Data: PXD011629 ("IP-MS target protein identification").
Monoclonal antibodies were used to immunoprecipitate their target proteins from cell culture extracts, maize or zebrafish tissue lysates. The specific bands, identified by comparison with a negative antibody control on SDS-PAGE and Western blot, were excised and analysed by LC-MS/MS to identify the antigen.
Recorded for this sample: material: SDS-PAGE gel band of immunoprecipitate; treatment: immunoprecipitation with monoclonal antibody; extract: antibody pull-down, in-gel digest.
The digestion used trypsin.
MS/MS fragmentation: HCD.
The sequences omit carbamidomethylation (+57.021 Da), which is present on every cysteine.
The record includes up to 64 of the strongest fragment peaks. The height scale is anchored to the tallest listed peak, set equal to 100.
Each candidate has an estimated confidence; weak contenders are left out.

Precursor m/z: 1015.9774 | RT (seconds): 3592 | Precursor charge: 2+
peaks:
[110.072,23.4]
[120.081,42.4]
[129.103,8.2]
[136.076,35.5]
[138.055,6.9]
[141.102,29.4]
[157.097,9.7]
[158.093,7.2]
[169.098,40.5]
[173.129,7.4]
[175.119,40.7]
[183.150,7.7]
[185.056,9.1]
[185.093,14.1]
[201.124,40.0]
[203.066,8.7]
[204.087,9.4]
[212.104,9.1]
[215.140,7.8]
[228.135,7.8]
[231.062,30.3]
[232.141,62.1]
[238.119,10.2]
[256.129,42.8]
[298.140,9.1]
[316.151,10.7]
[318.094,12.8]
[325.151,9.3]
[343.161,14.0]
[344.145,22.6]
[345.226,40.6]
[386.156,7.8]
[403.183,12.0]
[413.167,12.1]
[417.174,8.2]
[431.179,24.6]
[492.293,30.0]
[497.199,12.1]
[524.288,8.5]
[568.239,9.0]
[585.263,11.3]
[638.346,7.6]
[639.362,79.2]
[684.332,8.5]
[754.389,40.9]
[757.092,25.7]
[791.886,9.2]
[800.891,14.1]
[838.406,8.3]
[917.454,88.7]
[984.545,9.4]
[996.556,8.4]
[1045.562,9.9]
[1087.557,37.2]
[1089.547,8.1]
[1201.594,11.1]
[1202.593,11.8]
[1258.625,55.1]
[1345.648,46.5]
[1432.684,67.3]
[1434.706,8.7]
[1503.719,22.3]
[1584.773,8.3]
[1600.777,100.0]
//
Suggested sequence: N(deam)DLSPASSGNAVYDFFIGR - very likely, 95%
Precursor mass error: +1.0 ppm
Matched intensity: 81%
Order not shown by the fragments: N1-D2, A11-V12
Fragment assignments:
* 120.081 = imm(F)
* 136.076 = imm(Y)
* 141.102 = int. PA-CO
* 157.097 = int. SP-CO
* 158.093 = y1-NH3
* 169.098 = int. PA
* 173.129 = int. LS-CO
* 175.119 = y1
* 185.093 = int. SP
* 201.124 = int. LS
* 203.066 = a2
* 231.062 = b2
* 232.141 = y2
* 238.119 = int. SPA-H2O
* 256.129 = int. SPA
* 316.151 = a3
* 343.161 = int. SPAS
* 344.145 = b3
* 345.226 = y3
* 403.183 = a4
* 413.167 = b4-H2O
* 431.179 = b4
* 492.293 = y4
* 639.362 = y5
* 754.389 = y6
* 791.886 = y15-H2O^2
* 800.891 = y15^2
* 917.454 = y7
* 1087.557 = y9
* 1201.594 = y10
* 1202.593 = y10 iso1
* 1258.625 = y11
* 1345.648 = y12
* 1432.684 = y13
* 1503.719 = y14
* 1600.777 = y15